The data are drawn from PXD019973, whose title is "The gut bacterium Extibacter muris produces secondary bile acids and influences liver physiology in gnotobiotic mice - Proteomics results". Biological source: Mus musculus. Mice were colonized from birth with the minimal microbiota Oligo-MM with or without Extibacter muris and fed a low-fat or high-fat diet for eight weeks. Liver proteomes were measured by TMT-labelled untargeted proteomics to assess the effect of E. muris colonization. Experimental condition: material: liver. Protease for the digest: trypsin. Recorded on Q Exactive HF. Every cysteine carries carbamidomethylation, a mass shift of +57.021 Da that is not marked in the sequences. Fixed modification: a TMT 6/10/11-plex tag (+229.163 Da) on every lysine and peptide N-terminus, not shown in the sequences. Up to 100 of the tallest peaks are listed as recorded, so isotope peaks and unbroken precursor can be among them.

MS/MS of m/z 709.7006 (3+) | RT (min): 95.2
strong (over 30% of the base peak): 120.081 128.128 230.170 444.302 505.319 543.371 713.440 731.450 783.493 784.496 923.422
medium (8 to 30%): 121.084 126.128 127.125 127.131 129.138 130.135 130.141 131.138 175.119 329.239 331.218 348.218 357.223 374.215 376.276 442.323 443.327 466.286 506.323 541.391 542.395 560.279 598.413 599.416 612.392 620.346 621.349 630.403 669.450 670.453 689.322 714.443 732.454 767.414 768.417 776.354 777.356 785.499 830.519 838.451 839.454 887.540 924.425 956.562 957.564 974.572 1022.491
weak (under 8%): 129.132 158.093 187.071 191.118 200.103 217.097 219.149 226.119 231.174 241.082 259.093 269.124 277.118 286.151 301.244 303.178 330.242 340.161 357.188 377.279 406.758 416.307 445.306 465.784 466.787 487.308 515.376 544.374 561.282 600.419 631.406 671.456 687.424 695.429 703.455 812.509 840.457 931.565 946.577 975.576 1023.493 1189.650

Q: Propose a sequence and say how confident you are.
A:
1. TLVSTVGSMVFSEGEAQR - confident, 99%

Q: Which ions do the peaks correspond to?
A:
imm F 120.081
imm F M+1 121.084
tag reporter 126.128
tag reporter 127.125
tag reporter 127.131
tag reporter 128.128
tag reporter 129.132
tag reporter 129.138
tag reporter 130.135
tag reporter 130.141
tag reporter 131.138
y1-NH3 158.093
y1 175.119
internal EG 187.071
internal AQ 200.103
intact tag 230.170
intact tag M+1 231.174
y2-NH3 286.151
y2 303.178
b1 331.218
y3-NH3 357.188
y3 374.215
a2 416.307
b2 444.302
b2 M+1 445.306
a3 515.376
b3 543.371
b3 M+1 544.374
y5 560.279
y5 M+1 561.282
b4-H2O 612.392
b4 630.403
b4 M+1 631.406
y6 689.322
a5 703.455
b5-H2O 713.440
b5-H2O M+1 714.443
b5 731.450
b5 M+1 732.454
y7 776.354
y7 M+1 777.356
b6-H2O 812.509
b6 830.519
b7 887.540
y8 923.422
y8 M+1 924.425
a8 946.577
b8-H2O 956.562
b8-H2O M+1 957.564
b8 974.572
b8 M+1 975.576
y9 1022.491
y9 M+1 1023.493
Probably mixed in: VLVGANFEEVAFDEK (3+, m/z 709.06): y1 376.276, b2 442.323, y2 505.319, b3 541.391, b4 598.413, y3 620.346, b5 669.450, y4 767.414, b6 783.493, y5 838.451